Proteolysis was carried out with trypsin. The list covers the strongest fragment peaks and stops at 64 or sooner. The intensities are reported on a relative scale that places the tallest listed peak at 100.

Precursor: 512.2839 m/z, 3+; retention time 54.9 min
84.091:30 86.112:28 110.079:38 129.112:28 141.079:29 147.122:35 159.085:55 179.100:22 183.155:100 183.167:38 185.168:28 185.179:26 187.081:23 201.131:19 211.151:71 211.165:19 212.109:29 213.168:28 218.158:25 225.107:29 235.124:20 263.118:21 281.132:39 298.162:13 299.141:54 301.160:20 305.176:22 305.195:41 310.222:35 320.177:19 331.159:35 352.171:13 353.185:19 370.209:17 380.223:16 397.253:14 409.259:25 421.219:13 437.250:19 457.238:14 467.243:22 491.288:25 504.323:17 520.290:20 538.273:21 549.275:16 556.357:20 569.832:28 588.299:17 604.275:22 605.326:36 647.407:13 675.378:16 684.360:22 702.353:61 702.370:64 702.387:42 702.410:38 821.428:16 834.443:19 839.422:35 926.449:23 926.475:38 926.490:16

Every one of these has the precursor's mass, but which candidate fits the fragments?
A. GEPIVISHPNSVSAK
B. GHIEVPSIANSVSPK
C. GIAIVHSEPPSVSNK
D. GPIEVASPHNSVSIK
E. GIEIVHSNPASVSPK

Answer A: GEPIVISHPNSVSAK. Matched b and y ions per candidate: 7 for A, 1 for B, 0 for C, 1 for D and 0 for E.

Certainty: 99%
Assignments: 305.176 = y3 | 491.288 = y5 | 520.290 = y10 2+ | 588.299 = y6-NH3 | 605.326 = y6 | 684.360 = y7-H2O | 702.370 = y7 | 821.428 = y8-H2O | 839.422 = y8 | 926.475 = y9